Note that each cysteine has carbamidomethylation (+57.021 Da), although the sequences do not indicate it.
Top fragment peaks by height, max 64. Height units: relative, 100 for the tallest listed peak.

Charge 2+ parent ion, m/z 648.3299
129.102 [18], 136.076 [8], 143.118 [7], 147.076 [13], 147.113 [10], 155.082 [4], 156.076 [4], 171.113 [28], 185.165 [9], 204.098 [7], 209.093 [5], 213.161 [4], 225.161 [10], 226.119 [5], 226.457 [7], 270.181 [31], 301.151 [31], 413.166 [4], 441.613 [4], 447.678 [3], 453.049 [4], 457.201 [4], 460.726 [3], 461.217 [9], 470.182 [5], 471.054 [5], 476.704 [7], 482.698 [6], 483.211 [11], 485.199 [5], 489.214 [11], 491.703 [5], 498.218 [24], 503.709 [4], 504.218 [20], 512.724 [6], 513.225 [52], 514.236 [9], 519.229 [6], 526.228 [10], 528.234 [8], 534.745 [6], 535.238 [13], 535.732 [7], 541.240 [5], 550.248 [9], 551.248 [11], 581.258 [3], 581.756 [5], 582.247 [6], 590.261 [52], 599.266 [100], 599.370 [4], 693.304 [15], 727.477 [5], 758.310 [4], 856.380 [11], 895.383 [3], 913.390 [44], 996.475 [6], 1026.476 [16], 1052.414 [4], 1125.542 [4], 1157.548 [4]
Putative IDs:
- VAVIGYGSQGHAH | secure, 99%
Mods: none
Mass error: +2.6 ppm
Bonds covered: 5 of 12
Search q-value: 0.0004
Fragment assignments:
* 136.076 = Y immonium
* 143.118 = a2
* 156.076 = y1
* 171.113 = b2
* 270.181 = b3
* 457.201 = y9^2
* 693.304 = y7
* 895.383 = y9-H2O
* 913.390 = y9
* 1026.476 = y10
* 1125.542 = y11

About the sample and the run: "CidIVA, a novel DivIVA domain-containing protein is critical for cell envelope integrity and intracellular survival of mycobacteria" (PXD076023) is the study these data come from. Sample conditions: organism: Mycobacterium smegmatis; material: cell lysate immunoprecipitate; treatment: anti-FLAG pull-down; time: 12 h growth. The proteins underwent trypsin digestion. Instrument used: orbitrap. Fragmentation used: HCD.